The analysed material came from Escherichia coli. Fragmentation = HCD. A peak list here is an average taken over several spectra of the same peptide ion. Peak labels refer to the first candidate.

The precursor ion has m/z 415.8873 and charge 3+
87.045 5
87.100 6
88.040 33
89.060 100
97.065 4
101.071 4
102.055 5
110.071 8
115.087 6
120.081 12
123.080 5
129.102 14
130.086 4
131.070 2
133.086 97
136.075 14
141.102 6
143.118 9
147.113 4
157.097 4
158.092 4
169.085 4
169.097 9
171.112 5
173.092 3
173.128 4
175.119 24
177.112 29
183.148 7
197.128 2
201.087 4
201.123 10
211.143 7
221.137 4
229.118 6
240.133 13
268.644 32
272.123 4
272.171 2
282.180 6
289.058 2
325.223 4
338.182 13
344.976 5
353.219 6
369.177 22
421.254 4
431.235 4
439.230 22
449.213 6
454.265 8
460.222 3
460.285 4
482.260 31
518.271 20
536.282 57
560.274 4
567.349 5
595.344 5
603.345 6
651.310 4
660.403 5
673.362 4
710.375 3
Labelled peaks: 536.28 -> y4, 88.04 -> immonium D, 268.64 -> y4^2, 482.26 -> b5, 175.12 -> y1, 369.18 -> internal-PAAE, 439.23 -> y3, 518.27 -> y4-18, 136.08 -> immonium Y, 240.13 -> internal-PAA, 338.18 -> y2, 454.27 -> a5, 211.14 -> b2, 183.15 -> a2, 353.22 -> b4, 282.18 -> b3, 567.35 -> a6, 595.34 -> b6, 102.06 -> immonium E, 158.09 -> y1-17, 325.22 -> a4, 272.12 -> internal-AAE, 651.31 -> y5, 710.38 -> b7
Best match: LPAAEIDPTYR [confident, 99%]
Mods: none
Chemical formula: C56H88N14O18
Intensity explained: 46%
Bond coverage: 9 of 10
Species: Escherichia coli
Residues whose order the peaks leave open: L1-P2